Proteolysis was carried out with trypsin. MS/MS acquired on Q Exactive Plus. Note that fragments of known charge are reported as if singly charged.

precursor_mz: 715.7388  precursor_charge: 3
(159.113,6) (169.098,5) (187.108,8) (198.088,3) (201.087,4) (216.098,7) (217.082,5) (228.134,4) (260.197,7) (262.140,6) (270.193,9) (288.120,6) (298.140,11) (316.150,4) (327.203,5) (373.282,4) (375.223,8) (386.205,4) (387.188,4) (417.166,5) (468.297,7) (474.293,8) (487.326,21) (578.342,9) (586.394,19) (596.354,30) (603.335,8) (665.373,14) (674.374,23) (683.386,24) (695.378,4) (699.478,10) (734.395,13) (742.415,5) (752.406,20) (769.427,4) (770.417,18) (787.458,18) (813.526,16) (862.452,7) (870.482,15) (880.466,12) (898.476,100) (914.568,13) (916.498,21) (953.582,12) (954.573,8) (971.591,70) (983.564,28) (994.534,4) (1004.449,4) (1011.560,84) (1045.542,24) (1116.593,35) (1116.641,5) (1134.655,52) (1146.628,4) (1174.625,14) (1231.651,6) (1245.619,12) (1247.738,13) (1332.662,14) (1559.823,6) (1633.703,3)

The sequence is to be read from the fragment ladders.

The neutral mass is 2144.195 Da for the 3+ precursor at m/z 715.7388.

y series, C-terminal residue first, counted from water plus a proton (19.018):
y2 260.197: +241.179 = maybe K + L/I; order not shown
y3 373.282: +113.085 = L/I
y4 487.326: +114.044 = N
y5 586.394: +99.068 = V
y6 699.478: +113.084 = L/I
y7 813.526: +114.048 = N
y8 914.568: +101.042 = T
y9 971.591: +57.023 = G
y10 1134.655: +163.064 = Y
y11 1247.738: +113.083 = L/I
MH+ minus the last y ion: 897.46 = an unread stretch

b series, reading in from the N-terminus, initial value a proton (1.007):
b2 270.193: +269.186 = maybe L/I + R; order not shown
b4 468.297: +198.104 = maybe P + T; order not shown
b5 596.354: +128.057 = Q
b6 683.386: +87.032 = S
b7 770.417: +87.031 = S
b8 898.476: +128.059 = Q
b9 1011.560: +113.084 = L/I
b10 1174.625: +163.065 = Y
b11 1231.651: +57.026 = G
b 1559.823: +328.172 = an unread stretch

That gives [269.186][198.104]QSSQLYGTNLVNL[241.179]; these steps do not settle the rest. L = Leu or Ile.

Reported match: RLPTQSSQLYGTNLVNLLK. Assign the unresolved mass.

269.186: RL, 269.185 by calculation
198.104: PT, 198.100 by calculation
241.179: LK, 241.179 by calculation
Calculated mass 2144.195 Da; observed 2144.195 Da.

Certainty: 99%
Labelled peaks: 198.088 -> int. QS-H2O, 216.098 -> int. QS, 228.134 -> int. NL, 260.197 -> y2, 270.193 -> b2, 327.203 -> int. NLV, 373.282 -> y3, 386.205 -> int. GTNL, 468.297 -> b4, 487.326 -> y4, 578.342 -> b5-H2O, 586.394 -> y5, 596.354 -> b5, 665.373 -> b6-H2O, 683.386 -> b6, 699.478 -> y6, 752.406 -> b7-H2O, 770.417 -> b7, 813.526 -> y7, 870.482 -> a8, 880.466 -> b8-H2O, 898.476 -> b8, 914.568 -> y8, 953.582 -> y9-H2O, 954.573 -> y9-NH3, 971.591 -> y9, 983.564 -> a9, 994.534 -> b9-NH3, 1011.560 -> b9, 1116.641 -> y10-H2O, 1134.655 -> y10, 1146.628 -> a10, 1174.625 -> b10, 1231.651 -> b11, 1247.738 -> y11, 1559.823 -> b14